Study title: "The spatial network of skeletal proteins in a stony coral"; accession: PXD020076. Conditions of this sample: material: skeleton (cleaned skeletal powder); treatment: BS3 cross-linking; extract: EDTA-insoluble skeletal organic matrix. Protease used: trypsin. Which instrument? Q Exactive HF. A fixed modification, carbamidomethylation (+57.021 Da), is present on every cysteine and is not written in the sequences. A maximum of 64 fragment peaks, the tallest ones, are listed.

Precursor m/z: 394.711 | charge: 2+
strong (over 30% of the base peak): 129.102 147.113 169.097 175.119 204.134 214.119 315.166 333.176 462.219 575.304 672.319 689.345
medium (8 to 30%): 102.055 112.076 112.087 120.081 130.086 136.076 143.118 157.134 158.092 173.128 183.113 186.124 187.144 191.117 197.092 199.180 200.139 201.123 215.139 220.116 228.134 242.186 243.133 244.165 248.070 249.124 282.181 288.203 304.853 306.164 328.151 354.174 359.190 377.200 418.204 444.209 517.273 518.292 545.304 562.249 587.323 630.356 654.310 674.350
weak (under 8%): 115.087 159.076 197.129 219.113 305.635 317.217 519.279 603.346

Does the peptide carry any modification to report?
No, there is none to report.

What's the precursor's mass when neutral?
Subtract 1.00728 from the m/z and multiply the result by 2: 787.407 Da.

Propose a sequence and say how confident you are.
VNLEEGK, 0.99

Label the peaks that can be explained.
147.113 y(1); 204.134 y(2); 333.176 y(3); 462.219 y(4); 575.304 y(5); 689.345 y(6); 214.119 b(2); 129.102 y(1)-H2O; 130.086 y(1)-NH3; 315.166 y(3)-H2O; 444.209 y(4)-H2O; 672.319 y(6)-NH3; 197.092 b(2)-NH3; 186.124 a(2); 200.139 internal NL-CO; 215.139 internal LE-CO; 228.134 internal NL; 243.133 internal LE; 102.055 imm. E

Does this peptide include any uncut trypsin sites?
Missed sites: 0.

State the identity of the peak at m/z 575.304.
m/z 575.304, ion y(5), the last 5 residues (LEEGK), charge 1+.

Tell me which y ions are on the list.
y1, y2, y3, y4, y5 and y6.

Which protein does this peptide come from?
Protocadherin fat-like protein (L7VWL0), residues 30 to 36 (shared; other genes: 2).